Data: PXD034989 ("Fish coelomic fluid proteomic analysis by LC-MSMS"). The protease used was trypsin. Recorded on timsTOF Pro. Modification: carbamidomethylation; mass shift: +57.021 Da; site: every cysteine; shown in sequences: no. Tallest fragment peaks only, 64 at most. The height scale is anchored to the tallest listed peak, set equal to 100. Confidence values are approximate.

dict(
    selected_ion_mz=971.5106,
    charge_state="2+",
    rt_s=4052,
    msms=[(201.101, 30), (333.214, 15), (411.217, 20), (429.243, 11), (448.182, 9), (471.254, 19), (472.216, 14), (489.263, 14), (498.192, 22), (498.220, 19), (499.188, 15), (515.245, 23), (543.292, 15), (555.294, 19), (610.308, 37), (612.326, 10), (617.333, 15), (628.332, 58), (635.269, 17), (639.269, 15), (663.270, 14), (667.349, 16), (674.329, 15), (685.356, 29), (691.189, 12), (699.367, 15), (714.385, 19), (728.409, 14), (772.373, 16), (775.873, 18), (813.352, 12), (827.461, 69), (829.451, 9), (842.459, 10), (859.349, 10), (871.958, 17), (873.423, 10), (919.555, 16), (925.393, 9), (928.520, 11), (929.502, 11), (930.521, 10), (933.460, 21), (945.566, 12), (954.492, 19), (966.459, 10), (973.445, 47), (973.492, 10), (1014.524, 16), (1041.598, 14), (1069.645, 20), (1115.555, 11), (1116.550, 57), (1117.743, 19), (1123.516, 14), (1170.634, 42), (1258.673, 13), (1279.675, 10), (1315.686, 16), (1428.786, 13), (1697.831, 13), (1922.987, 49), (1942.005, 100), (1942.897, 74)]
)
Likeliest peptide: AQVDTLGSELTPLQAAEAK
Conf.: 99%
PTMs: none
Calculated monoisotopic mass: 1941.0055 Da
Cleavages seen: 10 of 18
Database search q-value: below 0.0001
Source protein: Pollen-specific leucine-rich repeat extensin-like protein 1 (LOC106595606, A0A1S3QST0)
Residues: 70-88
Interpreted peaks:
m/z 1942.005: precursor
m/z 827.461: y8
m/z 628.332: b6
m/z 1170.634: y11
m/z 610.308: b6-18
m/z 685.356: b7
m/z 515.245: b5
m/z 471.254: y5-18
m/z 498.220: b5-17
m/z 714.385: y14^2
m/z 871.958: y17^2
m/z 1014.524: b10
m/z 667.349: b7-18
m/z 772.373: b8
m/z 617.333: y6
m/z 489.263: y5
m/z 1041.598: y10
m/z 928.520: y9
m/z 1115.555: b11